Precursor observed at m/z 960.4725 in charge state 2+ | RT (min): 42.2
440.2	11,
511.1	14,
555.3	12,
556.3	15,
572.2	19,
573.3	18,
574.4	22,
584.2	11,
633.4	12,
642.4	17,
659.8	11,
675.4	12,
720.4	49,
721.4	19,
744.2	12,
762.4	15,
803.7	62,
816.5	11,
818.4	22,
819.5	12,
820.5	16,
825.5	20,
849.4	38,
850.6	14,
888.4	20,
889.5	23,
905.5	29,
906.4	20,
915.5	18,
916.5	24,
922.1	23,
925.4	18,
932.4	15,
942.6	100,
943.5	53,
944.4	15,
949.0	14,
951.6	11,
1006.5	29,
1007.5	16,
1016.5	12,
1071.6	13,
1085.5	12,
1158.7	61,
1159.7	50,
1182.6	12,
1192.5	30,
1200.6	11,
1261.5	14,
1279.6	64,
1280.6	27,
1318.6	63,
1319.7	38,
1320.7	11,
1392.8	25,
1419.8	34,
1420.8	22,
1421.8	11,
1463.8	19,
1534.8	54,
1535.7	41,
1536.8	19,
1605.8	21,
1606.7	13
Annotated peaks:
  633.4 y6
  720.4 y7 +S
  849.4 y8 +E
  1158.7 y11 +PVL
  1318.6 y12 +C(+57.02)
  659.8 y12(2+)
  1419.8 y13 +T
  1534.8 y14 +N(+0.98)
  1605.8 y15 +A
  803.7 y15(2+)
  888.4 y17(2+) +GI
  762.4 b8
  1071.6 b11 +PVL
  1200.6 b12 +E
  584.2 b7-H2O
  744.2 b8-H2O
  1182.6 b12-H2O
  574.4 a7
  951.6 parent-H2O(2+)
  721.4 y7+i
  1159.7 y11+i
  1319.7 y12+i
  1420.8 y13+i
  1535.7 y14+i
  1606.7 y15+i
Peptide candidates:
* GSGIAN(+0.98)TC(+57.02)PVLESGTTNLK (98%)
Modified residues: deamidation on N6 and carbamidomethylation on C8
Mass error: -0.1 ppm
Intensity explained: 46%
Bond coverage: 9 of 18
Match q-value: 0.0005
Residues whose order the peaks leave open: G1-S2, G3-I4, P9-L11, G14-K19

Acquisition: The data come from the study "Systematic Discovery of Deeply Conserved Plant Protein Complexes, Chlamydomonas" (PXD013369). The specimen is from Chlamydomonas reinhardtii. Digestion was done with trypsin. Fragmentation mode: CID. Fragments were measured at unit resolution, so match them within 0.5 m/z.